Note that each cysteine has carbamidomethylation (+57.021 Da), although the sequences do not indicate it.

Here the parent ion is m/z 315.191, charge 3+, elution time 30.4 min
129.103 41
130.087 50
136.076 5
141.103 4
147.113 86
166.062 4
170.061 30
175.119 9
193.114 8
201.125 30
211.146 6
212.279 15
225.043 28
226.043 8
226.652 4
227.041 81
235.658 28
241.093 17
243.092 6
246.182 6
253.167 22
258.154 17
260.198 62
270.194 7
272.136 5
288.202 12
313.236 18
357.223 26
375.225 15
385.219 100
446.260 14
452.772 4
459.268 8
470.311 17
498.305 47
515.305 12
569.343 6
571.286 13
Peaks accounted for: y1+ +K 147.113 | y2+ +I 260.198 | y3+ +D 375.225 | y4+ +A 446.260 | b2+ +LR 270.194 | b3+ +D 385.219 | b3++ 193.114 | b4+ +L 498.305 | b5+ +A 569.343 | y1-H2O+ 129.103 | y1-NH3+ 130.087 | b2-NH3+ 253.167 | a3+ 357.223 | a4+ 470.311 | internal RD 272.136
Peptide: LRDLADIK, probability 99%
Modifications: none
Theoretical neutral mass: 942.5498 Da
Share of listed intensity explained: 58%
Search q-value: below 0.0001
From protein: UbiH/COQ6 monooxygenase family (BruAb1_1875, Q57AZ7)

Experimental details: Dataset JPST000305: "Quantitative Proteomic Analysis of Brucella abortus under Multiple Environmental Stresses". The sample comes from Brucella abortus. Experimental condition: strain: 104-M; material: cells. enzyme=trypsin. Which instrument? Q Exactive.